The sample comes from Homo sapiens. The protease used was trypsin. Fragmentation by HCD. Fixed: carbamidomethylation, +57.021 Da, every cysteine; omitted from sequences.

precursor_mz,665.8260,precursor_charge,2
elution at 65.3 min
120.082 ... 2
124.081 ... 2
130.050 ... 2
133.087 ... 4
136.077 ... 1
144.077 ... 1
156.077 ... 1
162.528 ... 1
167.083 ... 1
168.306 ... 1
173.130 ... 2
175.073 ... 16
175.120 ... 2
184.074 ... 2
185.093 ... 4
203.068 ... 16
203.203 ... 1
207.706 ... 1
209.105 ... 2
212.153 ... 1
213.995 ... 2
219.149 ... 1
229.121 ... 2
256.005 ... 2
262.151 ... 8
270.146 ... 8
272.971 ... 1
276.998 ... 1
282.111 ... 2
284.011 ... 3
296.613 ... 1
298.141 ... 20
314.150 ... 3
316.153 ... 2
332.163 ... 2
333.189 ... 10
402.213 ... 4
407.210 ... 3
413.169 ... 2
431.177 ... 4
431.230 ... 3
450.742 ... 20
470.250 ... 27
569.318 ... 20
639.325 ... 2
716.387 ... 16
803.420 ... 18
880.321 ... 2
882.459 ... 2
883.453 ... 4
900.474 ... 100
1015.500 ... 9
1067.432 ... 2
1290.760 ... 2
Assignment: DSLDPSFVHASR (almost certain)
Chemical formula: C57H87N17O20 | Monoisotopic mass: 1329.6313 Da | Error: +4.6 ppm | Backbone bonds with an ion: 10 of 11 | Protein: KH domain-containing, RNA-binding, signal transduction-associated protein 2 (KHDRBS2, Q5VWX1) | Location: 15-26 | Taxon: Homo sapiens | Measured neutral mass: 1329.637 Da
What each peak is:
120.082 ... 2 imm(F)
124.081 ... 2 n/a
130.050 ... 2 n/a
133.087 ... 4 n/a
136.077 ... 1 n/a
144.077 ... 1 n/a
156.077 ... 1 n/a
162.528 ... 1 n/a
167.083 ... 1 internal PS-H2O
168.306 ... 1 n/a
173.130 ... 2 n/a
175.073 ... 16 a2
175.120 ... 2 y1
184.074 ... 2 n/a
185.093 ... 4 internal PS
203.068 ... 16 b2
203.203 ... 1 n/a
207.706 ... 1 n/a
209.105 ... 2 internal HA
212.153 ... 1 n/a
213.995 ... 2 n/a
219.149 ... 1 n/a
229.121 ... 2 internal LD
256.005 ... 2 n/a
262.151 ... 8 y2
270.146 ... 8 n/a
272.971 ... 1 n/a
276.998 ... 1 n/a
282.111 ... 2 n/a
284.011 ... 3 n/a
296.613 ... 1 n/a
298.141 ... 20 b3-H2O
314.150 ... 3 internal PSF-H2O
316.153 ... 2 b3
332.163 ... 2 internal PSF
333.189 ... 10 y3
402.213 ... 4 y7²⁺
407.210 ... 3 n/a
413.169 ... 2 b4-H2O
431.177 ... 4 b4
431.230 ... 3 internal PSFV
450.742 ... 20 y8²⁺
470.250 ... 27 y4
569.318 ... 20 y5
639.325 ... 2 internal PSFVHA
716.387 ... 16 y6
803.420 ... 18 y7
880.321 ... 2 n/a
882.459 ... 2 y8-H2O
883.453 ... 4 y8-NH3
900.474 ... 100 y8
1015.500 ... 9 y9
1067.432 ... 2 n/a
1290.760 ... 2 n/a